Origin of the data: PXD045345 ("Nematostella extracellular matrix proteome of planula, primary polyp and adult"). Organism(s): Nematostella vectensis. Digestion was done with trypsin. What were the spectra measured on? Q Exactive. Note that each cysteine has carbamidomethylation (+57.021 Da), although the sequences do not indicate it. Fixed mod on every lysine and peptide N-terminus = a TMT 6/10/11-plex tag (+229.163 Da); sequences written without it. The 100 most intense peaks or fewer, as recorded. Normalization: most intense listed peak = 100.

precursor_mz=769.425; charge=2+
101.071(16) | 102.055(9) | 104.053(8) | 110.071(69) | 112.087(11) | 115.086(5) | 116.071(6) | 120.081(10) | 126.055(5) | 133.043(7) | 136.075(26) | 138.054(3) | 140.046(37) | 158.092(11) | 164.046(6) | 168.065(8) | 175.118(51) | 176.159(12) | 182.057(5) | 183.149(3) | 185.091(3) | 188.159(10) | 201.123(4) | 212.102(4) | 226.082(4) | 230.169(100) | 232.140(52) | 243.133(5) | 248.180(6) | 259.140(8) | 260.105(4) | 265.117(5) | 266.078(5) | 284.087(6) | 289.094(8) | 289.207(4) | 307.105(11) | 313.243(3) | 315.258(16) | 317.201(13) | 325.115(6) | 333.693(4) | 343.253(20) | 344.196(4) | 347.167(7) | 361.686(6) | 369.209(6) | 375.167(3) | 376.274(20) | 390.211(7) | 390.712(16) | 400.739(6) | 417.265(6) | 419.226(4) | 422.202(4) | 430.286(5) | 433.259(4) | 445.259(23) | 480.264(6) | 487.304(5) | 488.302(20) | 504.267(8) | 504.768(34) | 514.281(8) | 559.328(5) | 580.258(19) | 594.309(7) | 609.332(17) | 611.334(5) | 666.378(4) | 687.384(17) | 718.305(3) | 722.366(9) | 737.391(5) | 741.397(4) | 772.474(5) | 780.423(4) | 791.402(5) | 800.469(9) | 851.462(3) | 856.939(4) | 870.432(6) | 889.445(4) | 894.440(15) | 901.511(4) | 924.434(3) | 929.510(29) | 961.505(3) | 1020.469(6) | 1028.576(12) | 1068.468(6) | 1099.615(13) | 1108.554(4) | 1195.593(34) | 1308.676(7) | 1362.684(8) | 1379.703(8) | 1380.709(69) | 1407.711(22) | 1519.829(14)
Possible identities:
#1 ISEQLEVAYTR (very strong, 99%)
Modifications: only the fixed ones
Chemical formula: C65[13C]4H113N16[15N]O22
Monoisotopic mass: 1536.8351 Da
Explained intensity: 36%
Bond coverage: 9 of 10
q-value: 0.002
From protein: Tudor domain-containing protein (NEMVEDRAFT_v1g246510, A7SP53)
Location: 2978-2988
Organism: Nematostella vectensis
Precursor neutral mass: 1536.835 Da
Ion assignments:
* 101.071 = Imm-Q
* 102.055 = Imm-E
* 112.087 = Imm-R-NH3
* 136.075 = Imm-Y
* 158.092 = y1-NH3+
* 175.118 = y1+
* 230.169 = intact tag
* 259.140 = y2-NH3+
* 315.258 = a1+
* 343.253 = b1+
* 422.202 = y3-NH3+
* 430.286 = b2+
* 559.328 = b3+
* 609.332 = y5+
* 687.384 = b4+
* 772.474 = a5+
* 800.469 = b5+
* 851.462 = y7+
* 901.511 = a6+
* 929.510 = b6+
* 961.505 = y8-H2O+
* 1028.576 = b7+
* 1099.615 = b8+
* 1108.554 = y9+
* 1195.593 = y10+